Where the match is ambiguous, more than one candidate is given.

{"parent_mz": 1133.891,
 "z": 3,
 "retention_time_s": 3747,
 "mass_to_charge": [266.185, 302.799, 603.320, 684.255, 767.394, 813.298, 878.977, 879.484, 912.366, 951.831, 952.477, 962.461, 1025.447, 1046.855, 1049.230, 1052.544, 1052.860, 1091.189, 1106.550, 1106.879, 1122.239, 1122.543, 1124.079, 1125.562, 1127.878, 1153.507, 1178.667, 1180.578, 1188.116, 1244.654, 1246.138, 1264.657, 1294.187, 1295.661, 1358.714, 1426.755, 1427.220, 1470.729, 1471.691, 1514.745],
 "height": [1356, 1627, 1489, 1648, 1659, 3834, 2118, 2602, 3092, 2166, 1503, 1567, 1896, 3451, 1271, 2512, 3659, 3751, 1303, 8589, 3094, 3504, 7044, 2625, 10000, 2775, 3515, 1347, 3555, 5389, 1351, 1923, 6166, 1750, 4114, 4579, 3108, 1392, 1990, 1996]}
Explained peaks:
767.394	y14²⁺
1124.079	y21²⁺
1188.116	y22²⁺
1244.654	y23²⁺
1294.187	y24²⁺
1358.714	y25²⁺
1427.220	y26²⁺
1470.729	y27²⁺
684.255	b6
813.298	b7
912.366	b8
1025.447	b9
1153.507	b10
962.461	b18²⁺
603.320	y11-H2O²⁺
1127.878	p-H2O³⁺
Ranking:
  EDQSSHEVLQPLLSSSEGRPFRLGTGANMEK - 90%
Modified residues: none
Molecular formula: C143H231N43O51S
Explained intensity: 48%
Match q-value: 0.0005
Precursor neutral mass: 3398.651 Da

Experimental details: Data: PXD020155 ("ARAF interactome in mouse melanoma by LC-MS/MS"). The analysed material came from Mus musculus. The sample: strain: NRAS-mutated mouse melanoma cells; material: cultured melanoma cells; medium: HAM F-12 with 10% fetal bovine serum; extract: anti-ARAF immunoprecipitation, on-bead tryptic digest. Peptides were produced with trypsin as the protease. Spectra were recorded on Q Exactive HF-X using HCD fragmentation.